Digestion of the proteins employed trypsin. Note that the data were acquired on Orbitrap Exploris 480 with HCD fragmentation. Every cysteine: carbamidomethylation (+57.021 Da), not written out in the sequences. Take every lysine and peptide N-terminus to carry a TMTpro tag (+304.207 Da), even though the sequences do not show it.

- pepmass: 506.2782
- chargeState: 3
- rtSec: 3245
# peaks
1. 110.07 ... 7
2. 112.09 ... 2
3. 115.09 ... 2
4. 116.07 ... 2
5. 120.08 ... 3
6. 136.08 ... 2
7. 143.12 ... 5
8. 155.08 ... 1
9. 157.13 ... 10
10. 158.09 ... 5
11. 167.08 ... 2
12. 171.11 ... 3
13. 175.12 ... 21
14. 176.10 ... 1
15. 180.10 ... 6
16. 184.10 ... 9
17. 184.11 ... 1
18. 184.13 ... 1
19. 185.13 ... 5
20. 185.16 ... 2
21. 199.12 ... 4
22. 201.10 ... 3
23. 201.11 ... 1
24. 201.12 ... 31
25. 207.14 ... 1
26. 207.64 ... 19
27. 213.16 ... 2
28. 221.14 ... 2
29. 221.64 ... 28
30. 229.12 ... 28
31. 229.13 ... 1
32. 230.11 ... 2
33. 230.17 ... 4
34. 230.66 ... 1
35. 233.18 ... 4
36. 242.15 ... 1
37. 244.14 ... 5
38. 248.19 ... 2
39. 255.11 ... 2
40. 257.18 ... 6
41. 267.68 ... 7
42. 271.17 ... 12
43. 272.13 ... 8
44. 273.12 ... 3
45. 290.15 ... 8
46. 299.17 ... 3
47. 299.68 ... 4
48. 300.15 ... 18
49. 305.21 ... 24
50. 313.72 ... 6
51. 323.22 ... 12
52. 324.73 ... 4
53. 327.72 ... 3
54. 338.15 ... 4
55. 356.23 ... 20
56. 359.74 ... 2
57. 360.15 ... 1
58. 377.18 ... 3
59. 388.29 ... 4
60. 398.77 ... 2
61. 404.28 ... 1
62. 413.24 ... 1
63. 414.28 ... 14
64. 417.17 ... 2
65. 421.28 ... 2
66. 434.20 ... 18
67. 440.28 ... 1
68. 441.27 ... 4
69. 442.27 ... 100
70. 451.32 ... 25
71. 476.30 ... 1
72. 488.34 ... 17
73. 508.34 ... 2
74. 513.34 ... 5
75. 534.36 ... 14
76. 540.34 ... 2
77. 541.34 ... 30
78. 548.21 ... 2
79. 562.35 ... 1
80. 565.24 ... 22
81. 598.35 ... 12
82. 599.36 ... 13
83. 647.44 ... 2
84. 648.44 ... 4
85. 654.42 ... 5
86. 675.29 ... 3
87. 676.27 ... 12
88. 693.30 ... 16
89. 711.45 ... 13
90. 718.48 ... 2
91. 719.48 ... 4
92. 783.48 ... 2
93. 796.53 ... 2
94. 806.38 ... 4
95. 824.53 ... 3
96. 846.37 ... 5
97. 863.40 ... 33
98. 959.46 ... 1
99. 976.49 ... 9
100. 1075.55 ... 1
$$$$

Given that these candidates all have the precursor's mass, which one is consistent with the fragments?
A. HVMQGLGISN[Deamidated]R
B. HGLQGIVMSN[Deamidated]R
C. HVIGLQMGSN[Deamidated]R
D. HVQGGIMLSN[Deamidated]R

C fits best.

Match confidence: confident
Matched peaks: [(110.07, "imm(H)"), (112.09, "imm(R-NH3)"), (143.12, "internal-IG-CO"), (158.09, "y1-NH3"), (171.11, "internal-IG"), (175.12, "y1"), (185.16, "internal-VI-CO"), (213.16, "internal-VI"), (221.64, "b1++"), (242.15, "internal-LQ"), (271.17, "b2++"), (272.13, "y2-H2O"), (273.12, "y2-NH3"), (290.15, "y2"), (299.17, "internal-GLQ"), (305.21, "cleaved tag"), (327.72, "b3++"), (338.15, "y6-H2O++"), (356.23, "b4++"), (360.15, "y3-NH3"), (377.18, "y3"), (414.28, "a1"), (417.17, "y4-NH3"), (434.20, "y4"), (442.27, "b1"), (513.34, "a2"), (541.34, "b2"), (548.21, "y5-NH3"), (565.24, "y5"), (654.42, "b3"), (675.29, "y6-H2O"), (676.27, "y6-NH3"), (693.30, "y6"), (711.45, "b4"), (796.53, "a5"), (806.38, "y7"), (824.53, "b5"), (846.37, "y8-NH3"), (863.40, "y8"), (959.46, "y9-NH3"), (976.49, "y9"), (1075.55, "y10")]